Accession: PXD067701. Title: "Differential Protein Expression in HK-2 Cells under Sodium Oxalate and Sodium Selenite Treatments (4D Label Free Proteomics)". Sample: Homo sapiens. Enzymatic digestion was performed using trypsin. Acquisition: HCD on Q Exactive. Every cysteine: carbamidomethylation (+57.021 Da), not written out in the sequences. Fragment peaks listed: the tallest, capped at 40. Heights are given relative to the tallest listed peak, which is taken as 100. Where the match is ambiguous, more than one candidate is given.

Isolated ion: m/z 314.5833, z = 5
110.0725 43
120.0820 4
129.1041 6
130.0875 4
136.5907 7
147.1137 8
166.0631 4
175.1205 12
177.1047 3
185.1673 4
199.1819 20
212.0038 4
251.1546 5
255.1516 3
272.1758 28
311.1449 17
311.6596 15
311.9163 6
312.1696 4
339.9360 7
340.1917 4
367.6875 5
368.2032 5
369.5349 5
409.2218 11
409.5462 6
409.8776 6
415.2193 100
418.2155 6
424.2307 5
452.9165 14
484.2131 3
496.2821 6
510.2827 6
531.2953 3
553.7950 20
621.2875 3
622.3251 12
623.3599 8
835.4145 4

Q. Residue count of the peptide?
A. Length: 13 residues.

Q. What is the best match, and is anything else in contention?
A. {"VIIHDRPDITHPR": "99%"}

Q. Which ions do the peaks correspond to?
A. 415.2193: y10^3 | 110.0725: Imm-H | 272.1758: y2 | 553.7950: y9^2 | 452.9165: y11^3 | 175.1205: y1 | 622.3251: y10^2 | 409.2218: y7-18^2 | 623.3599: y5 | 136.5907: y2^2 | 496.2821: y8^2 | 510.2827: y4 | 251.1546: int(IH) | 369.5349: y9^3 | 185.1673: a2 | 255.1516: y2-17

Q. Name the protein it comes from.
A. SAFB-like transcription modulator (SLTM, Q9NWH9), residues 856 to 868.

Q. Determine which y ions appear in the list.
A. y1, y2, y4, y5, y8, y9, y10 and y11.

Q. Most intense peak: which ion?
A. At m/z 415.2193: y10^3, corresponding to the last 10 residues (HDRPDITHPR), charge 3+.

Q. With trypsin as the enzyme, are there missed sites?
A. Missed cleavages: none.